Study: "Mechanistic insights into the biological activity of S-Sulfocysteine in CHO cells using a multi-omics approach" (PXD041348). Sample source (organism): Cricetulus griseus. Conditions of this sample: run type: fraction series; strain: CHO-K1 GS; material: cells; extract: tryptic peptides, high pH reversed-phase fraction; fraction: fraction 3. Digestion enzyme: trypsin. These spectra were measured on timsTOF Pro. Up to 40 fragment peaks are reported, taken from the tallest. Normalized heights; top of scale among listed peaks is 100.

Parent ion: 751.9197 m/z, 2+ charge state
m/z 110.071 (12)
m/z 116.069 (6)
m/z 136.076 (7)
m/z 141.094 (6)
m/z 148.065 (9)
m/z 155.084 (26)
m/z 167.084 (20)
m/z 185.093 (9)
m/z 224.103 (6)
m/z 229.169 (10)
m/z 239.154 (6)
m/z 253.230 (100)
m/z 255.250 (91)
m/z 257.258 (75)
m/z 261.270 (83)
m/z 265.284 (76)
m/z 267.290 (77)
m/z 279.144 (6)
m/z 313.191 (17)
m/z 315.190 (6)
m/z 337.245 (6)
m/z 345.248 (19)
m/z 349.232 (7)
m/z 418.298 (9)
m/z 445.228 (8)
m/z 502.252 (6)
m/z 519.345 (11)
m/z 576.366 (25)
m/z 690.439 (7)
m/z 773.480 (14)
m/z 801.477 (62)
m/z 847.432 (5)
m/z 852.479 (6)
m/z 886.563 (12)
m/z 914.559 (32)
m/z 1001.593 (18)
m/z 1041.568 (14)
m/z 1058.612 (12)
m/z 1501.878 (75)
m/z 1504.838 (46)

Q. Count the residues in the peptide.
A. The peptide has 12 residues.

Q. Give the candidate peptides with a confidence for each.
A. (tmtpro)-LTGPQISGPSLE
Estimated probability: 99%

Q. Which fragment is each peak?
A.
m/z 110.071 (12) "n/a"
m/z 116.069 (6) "n/a"
m/z 136.076 (7) "n/a"
m/z 141.094 (6) "n/a"
m/z 148.065 (9) "n/a"
m/z 155.084 (26) "n/a"
m/z 167.084 (20) "n/a"
m/z 185.093 (9) "n/a"
m/z 224.103 (6) "n/a"
m/z 229.169 (10) "n/a"
m/z 239.154 (6) "n/a"
m/z 253.230 (100) "n/a"
m/z 255.250 (91) "n/a"
m/z 257.258 (75) "n/a"
m/z 261.270 (83) "n/a"
m/z 265.284 (76) "n/a"
m/z 267.290 (77) "n/a"
m/z 279.144 (6) "n/a"
m/z 313.191 (17) "n/a"
m/z 315.190 (6) "n/a"
m/z 337.245 (6) "n/a"
m/z 345.248 (19) "n/a"
m/z 349.232 (7) "n/a"
m/z 418.298 (9) "b1"
m/z 445.228 (8) "y4"
m/z 502.252 (6) "y5"
m/z 519.345 (11) "b2"
m/z 576.366 (25) "b3"
m/z 690.439 (7) "n/a"
m/z 773.480 (14) "a5"
m/z 801.477 (62) "b5"
m/z 847.432 (5) "n/a"
m/z 852.479 (6) "n/a"
m/z 886.563 (12) "a6"
m/z 914.559 (32) "b6"
m/z 1001.593 (18) "b7"
m/z 1041.568 (14) "n/a"
m/z 1058.612 (12) "b8"
m/z 1501.878 (75) "n/a"
m/z 1504.838 (46) "n/a"

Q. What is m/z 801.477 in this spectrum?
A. The ion at m/z 801.477 is b5, corresponding to the first 5 residues (LTGPQ), charge 1+.